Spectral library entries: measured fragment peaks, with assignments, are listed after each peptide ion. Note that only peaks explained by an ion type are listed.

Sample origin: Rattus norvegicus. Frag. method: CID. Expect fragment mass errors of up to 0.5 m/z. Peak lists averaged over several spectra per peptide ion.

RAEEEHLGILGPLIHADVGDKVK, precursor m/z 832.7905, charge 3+
376.80,199 <b6++>;
461.80,596 <b8++>;
518.50,638 <b9++>;
575.10,332 <b10++>;
603.60,463 <b11++>;
615.40,190 <b5>;
645.50,456 <y6>;
675.20,223 <y13++>;
708.70,640 <b13++ or b20+++>;
760.40,198 <y7>;
765.10,526 <b14++>;
784.40,1000 <b22+++>;
926.50,810 <b17++>;
968.50,453 <y9>;
969.60,237 <y9 iso1>;
976.50,218 <b18++>;
1035.50,241 <b9>;
1062.30,731 <b20++>;
1126.30,197 <b21++ or y21-H2O++>;
1148.60,283 <b10>;
1149.60,174 <b10 iso1>;
1205.50,319 <b11>;
1291.70,196 <y12>;
1292.70,170 <y12 iso1>;
1348.70,259 <y13>;
1349.70,172 <y13 iso1>
ID confidence: 99%

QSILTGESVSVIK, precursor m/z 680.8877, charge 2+
329.30,32 <b3>;
446.30,62 <y4>;
447.30,13 <y4 iso1>;
525.20,20 <b5-H2O>;
526.20,65 <b5-NH3>;
632.30,63 <y6>;
633.20,25 <y6 iso1>;
671.80,1000 <precursor-H2O++>;
761.50,22 <y7>;
818.40,196 <y8>;
819.40,72 <y8 iso1>;
919.40,137 <y9>;
920.40,70 <y9 iso1>;
1032.40,76 <y10>;
1033.40,32 <y10 iso1>
ID confidence: 99%

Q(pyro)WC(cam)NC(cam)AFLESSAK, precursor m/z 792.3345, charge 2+
392.20,570 <y4>;
458.20,144 <b3>;
521.20,579 <y5>;
522.20,187 <y5 iso1>;
616.30,135 <y6-H2O>;
634.40,871 <y6>;
635.40,135 <y6 iso1>;
643.80,499 <y11++>;
732.20,515 <b5>;
763.30,137 <y7-H2O>;
781.30,608 <y7>;
803.10,163 <b6>;
852.40,416 <y8>;
950.10,1000 <b7>;
951.20,154 <b7 iso1>;
1012.50,190 <y9>;
1063.20,725 <b8>;
1126.40,288 <y10>;
1192.20,787 <b9>
ID confidence: 99%

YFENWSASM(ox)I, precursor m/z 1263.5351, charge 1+
524.30,146 <y5>;
710.40,276 <y6>;
740.20,392 <b5>;
809.30,232 <b6-H2O>;
824.20,182 <y7>;
898.40,383 <b7>;
967.30,145 <b8-H2O>;
1114.40,698 <b9-H2O>;
1132.30,836 <b9>;
1133.50,186 <b9 iso1>;
1245.30,1000 <precursor-H2O>
ID confidence: 99%

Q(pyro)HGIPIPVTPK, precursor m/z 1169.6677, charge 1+
391.20,331 <a4>;
419.30,515 <b4>;
420.30,82 <b4 iso1>;
523.40,236 <y5-H2O>;
524.40,57 <y5-H2O iso1>;
541.40,1000 <y5>;
542.50,218 <y5 iso1>;
601.40,217 <a6>;
629.40,798 <b6>;
630.40,201 <b6 iso1>;
733.50,88 <y7-H2O>;
734.40,35 <y7-H2O iso1>;
751.50,688 <y7>;
752.60,212 <y7 iso1>;
825.40,271 <b8>;
826.50,99 <b8 iso1>;
908.50,589 <b9-H2O>;
909.60,224 <b9-H2O iso1>;
921.60,209 <y9>;
922.60,108 <y9 iso1>;
1151.60,773 <precursor-H2O>
ID confidence: 99%